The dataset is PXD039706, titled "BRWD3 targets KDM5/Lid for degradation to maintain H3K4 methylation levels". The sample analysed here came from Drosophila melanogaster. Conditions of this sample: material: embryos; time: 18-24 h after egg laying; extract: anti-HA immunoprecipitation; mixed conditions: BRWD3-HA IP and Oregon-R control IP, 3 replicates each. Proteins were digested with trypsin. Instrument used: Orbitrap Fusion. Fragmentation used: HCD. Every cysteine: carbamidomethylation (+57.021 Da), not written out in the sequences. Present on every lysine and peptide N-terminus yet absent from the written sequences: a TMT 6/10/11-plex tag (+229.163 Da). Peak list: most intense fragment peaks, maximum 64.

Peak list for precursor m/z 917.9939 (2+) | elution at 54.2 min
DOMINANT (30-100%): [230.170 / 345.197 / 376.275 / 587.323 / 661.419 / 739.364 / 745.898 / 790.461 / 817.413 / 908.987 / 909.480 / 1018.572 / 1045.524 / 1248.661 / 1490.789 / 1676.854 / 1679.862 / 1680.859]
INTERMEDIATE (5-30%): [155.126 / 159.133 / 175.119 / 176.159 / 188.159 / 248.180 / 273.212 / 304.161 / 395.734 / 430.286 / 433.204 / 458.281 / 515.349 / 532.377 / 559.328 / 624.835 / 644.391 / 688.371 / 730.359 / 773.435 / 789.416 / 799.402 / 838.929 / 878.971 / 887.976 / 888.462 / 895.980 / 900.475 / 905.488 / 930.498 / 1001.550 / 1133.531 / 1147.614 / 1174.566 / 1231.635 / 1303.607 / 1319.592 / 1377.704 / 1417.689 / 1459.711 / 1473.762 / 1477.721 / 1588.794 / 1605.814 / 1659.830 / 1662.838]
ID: DLETELDEERK
Match confidence: 99%
Elemental formula: C72[13C]8H133N17[15N]2O29 | Bond coverage: 10 of 10 | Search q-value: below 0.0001 | Protein's organism: Drosophila melanogaster
Peak assignments:
376.275,y1
532.377,y2
661.419,y3
790.461,y4
905.488,y5
1018.572,y6
1147.614,y7
1248.661,y8
624.835,y8^2
1377.704,y9
1490.789,y10
745.898,y10^2
345.197,b1
458.281,b2
587.323,b3
688.371,b4
817.413,b5
930.498,b6
1045.524,b7
1174.566,b8
1303.607,b9
1459.711,b10
730.359,b10^2
515.349,y2-17
644.391,y3-17
773.435,y4-17
888.462,y5-17
1001.550,y6-17
1231.635,y8-17
1473.762,y10-17
799.402,b5-18
430.286,a2
559.328,a3
789.416,a5
908.987,parent-18^2
909.480,parent-17^2
230.170,intact tag